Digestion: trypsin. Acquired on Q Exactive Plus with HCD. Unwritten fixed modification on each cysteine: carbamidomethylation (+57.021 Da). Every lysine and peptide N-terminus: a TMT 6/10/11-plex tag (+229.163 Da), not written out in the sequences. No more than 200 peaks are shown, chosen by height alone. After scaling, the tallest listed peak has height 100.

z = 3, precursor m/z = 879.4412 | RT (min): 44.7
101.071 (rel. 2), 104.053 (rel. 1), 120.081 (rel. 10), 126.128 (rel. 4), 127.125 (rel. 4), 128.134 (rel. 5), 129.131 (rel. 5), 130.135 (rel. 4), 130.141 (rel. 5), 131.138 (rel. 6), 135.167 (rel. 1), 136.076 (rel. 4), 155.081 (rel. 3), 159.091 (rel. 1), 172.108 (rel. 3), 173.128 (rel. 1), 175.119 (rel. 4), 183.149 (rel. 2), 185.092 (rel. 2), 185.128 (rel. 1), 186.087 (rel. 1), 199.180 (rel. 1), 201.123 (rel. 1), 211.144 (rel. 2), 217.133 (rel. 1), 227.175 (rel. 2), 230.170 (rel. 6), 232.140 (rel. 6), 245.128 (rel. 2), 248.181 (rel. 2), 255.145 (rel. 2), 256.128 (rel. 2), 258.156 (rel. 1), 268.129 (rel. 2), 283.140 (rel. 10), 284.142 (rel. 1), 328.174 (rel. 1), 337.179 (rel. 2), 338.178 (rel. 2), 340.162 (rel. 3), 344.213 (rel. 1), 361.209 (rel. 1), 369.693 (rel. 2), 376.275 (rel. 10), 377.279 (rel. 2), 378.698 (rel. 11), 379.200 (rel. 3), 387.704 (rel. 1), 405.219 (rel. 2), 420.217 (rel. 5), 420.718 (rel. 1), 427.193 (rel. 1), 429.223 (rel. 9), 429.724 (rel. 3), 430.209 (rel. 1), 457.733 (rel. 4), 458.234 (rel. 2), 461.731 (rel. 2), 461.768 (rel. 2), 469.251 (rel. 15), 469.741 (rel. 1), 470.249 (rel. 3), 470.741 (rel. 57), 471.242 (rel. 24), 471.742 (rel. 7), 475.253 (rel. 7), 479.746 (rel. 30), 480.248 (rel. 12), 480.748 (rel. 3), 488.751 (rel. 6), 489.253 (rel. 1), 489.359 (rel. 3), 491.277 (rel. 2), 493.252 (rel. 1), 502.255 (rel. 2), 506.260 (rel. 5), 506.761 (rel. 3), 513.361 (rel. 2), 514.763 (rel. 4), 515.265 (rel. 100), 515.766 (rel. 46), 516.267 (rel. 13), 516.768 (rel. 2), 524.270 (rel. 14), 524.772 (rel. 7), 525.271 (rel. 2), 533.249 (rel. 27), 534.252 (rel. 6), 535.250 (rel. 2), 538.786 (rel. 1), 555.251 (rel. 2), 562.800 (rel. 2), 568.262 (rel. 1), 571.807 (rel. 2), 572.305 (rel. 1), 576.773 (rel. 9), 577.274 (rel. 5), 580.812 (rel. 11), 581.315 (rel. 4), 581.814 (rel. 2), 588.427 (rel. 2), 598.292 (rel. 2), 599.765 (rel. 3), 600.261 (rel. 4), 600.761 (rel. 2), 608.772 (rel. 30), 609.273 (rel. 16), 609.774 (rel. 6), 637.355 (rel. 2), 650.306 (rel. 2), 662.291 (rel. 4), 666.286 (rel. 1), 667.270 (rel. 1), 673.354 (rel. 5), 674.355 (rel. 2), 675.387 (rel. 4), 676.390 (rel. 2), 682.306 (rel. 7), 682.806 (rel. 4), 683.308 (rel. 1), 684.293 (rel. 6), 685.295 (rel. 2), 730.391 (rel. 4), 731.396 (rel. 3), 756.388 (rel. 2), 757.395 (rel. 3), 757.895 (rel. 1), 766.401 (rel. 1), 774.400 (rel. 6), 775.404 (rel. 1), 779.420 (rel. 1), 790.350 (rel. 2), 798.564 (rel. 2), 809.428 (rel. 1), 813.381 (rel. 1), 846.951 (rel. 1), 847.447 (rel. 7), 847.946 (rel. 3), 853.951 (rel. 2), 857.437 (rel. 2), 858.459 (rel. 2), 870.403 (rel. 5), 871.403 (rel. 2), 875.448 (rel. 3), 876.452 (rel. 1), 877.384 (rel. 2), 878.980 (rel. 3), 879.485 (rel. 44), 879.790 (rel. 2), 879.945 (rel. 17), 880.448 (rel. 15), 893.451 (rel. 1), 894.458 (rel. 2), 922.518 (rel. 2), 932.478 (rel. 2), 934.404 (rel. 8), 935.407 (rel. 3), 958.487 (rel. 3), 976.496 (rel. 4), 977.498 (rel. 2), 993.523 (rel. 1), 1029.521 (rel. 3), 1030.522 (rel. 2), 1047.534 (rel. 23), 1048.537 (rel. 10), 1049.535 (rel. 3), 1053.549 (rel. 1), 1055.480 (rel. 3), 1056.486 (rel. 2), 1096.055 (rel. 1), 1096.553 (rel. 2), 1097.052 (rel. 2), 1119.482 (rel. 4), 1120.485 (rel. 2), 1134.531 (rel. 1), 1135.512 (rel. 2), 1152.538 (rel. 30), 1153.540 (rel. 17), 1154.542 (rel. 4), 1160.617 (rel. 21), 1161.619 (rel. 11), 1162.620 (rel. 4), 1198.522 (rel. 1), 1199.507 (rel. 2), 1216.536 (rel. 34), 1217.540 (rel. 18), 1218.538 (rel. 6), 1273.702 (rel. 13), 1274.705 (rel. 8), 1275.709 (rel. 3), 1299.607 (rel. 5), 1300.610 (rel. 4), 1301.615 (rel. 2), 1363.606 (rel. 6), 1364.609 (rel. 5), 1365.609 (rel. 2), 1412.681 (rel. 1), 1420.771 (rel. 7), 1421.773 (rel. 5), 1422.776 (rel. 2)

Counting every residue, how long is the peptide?
Residue count: 23.

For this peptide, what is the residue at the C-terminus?
Arginine (R).

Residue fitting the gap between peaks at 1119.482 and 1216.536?
The difference is 97.054, which corresponds to proline (P), residue mass 97.053.

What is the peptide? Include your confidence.
MNPTTTTALLFPGQGSQEPGM[Oxidation]GR, probability 0.99

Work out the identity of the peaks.
101.071 (Q immonium), 104.053 (M immonium), 120.081 (F immonium), 126.128 (tag reporter), 127.125 (tag reporter), 128.134 (tag reporter), 129.131 (tag reporter), 130.135 (tag reporter), 130.141 (tag reporter), 131.138 (tag reporter), 175.119 (y(1)), 230.170 (whole tag), 232.140 (y(2)), 283.140 (int PGQ), 284.142 (int PGQ 13C), 340.162 (int PGQG), 361.209 (b(1)), 427.193 (int PGQGS), 430.209 (int FPGQ), 469.251 (y(5)-CH4SO), 475.253 (b(2)), 533.249 (y(5)), 534.252 (y(5) 13C), 535.250 (y(5) 13C2), 555.251 (int PGQGSQ), 576.773 (y(12)-CH4SO²⁺), 577.274 (y(12)-CH4SO²⁺ 13C), 598.292 (y(6)-CH4SO), 599.765 (y(12)-H2O²⁺), 600.261 (y(12)-NH3²⁺), 600.761 (y(12)-NH3²⁺ 13C), 608.772 (y(12)²⁺), 609.273 (y(12)²⁺ 13C), 609.774 (y(12)²⁺ 13C2), 650.306 (y(13)-CH4SO²⁺), 662.291 (y(6)), 673.354 (b(4)), 674.355 (b(4) 13C), 682.306 (y(13)²⁺), 682.806 (y(13)²⁺ 13C), 683.308 (y(13)²⁺ 13C2), 756.388 (b(5)-H2O), 774.400 (b(5)), 775.404 (b(5) 13C), 790.350 (y(7)), 813.381 (y(8)-CH4SO), 857.437 (b(6)-H2O), 870.403 (y(9)-CH4SO), 871.403 (y(9)-CH4SO 13C), 875.448 (b(6)), 876.452 (b(6) 13C), 877.384 (y(8)), 934.404 (y(9)), 935.407 (y(9) 13C), 958.487 (b(7)-H2O), 976.496 (b(7)), 977.498 (b(7) 13C), 1029.521 (b(8)-H2O), 1030.522 (b(8)-H2O 13C), 1047.534 (b(8)), 1048.537 (b(8) 13C), 1049.535 (b(8) 13C2), 1055.480 (y(11)-CH4SO), 1056.486 (y(11)-CH4SO 13C), 1119.482 (y(11)), 1120.485 (y(11) 13C), 1152.538 (y(12)-CH4SO), 1153.540 (y(12)-CH4SO 13C), 1154.542 (y(12)-CH4SO 13C2), 1160.617 (b(9)), 1161.619 (b(9) 13C), 1162.620 (b(9) 13C2), 1198.522 (y(12)-H2O), 1199.507 (y(12)-NH3), 1216.536 (y(12)), 1217.540 (y(12) 13C), 1218.538 (y(12) 13C2), 1273.702 (b(10)), 1274.705 (b(10) 13C), 1275.709 (b(10) 13C2), 1299.607 (y(13)-CH4SO), 1300.610 (y(13)-CH4SO 13C), 1301.615 (y(13)-CH4SO 13C2), 1363.606 (y(13)), 1364.609 (y(13) 13C), 1365.609 (y(13) 13C2), 1420.771 (b(11)), 1421.773 (b(11) 13C), 1422.776 (b(11) 13C2)

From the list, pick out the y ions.
y1, y2, y5, y6, y7, y8, y9, y11, y12 and y13.

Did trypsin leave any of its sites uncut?
None were missed.